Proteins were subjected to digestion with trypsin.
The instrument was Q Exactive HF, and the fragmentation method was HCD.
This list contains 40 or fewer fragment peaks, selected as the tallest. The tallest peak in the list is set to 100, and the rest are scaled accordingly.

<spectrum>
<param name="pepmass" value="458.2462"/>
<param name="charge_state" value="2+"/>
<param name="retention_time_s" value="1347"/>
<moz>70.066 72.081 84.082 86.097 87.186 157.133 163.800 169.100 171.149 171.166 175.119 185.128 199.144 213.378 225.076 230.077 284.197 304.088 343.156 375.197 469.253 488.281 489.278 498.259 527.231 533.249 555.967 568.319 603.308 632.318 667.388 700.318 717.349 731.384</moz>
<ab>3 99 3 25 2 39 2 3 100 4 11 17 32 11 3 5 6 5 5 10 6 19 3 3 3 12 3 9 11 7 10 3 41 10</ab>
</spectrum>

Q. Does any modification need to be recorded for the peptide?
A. No, there is none to report.

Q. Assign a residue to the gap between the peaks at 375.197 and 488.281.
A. The difference is 113.084, which corresponds to leucine or isoleucine (L/I), residue mass 113.084.

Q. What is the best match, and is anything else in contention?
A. VVNDLAER
Chance of being right: 90%

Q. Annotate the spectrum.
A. {"175.119": "y1 +R", "375.197": "y3 +AE", "488.281": "y4 +L", "603.308": "y5 +D", "717.349": "y6 +N", "199.144": "b2 +VV", "700.318": "y6-NH3", "171.149": "a2", "157.133": "internal-LA-CO", "185.128": "internal-LA", "230.077": "internal-ND", "72.081": "immonium V", "86.097": "immonium L/I"}

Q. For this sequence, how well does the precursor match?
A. Error in ppm: -4.7 (calculated m/z 458.2483).

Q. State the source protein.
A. Dihydrolipoamide acetyltransferase component of pyruvate dehydrogenase complex (V1I91_15225, A0ABU7IWU6, Maribacter cobaltidurans), residues 344 to 351; number of other genes with the same peptide: 1.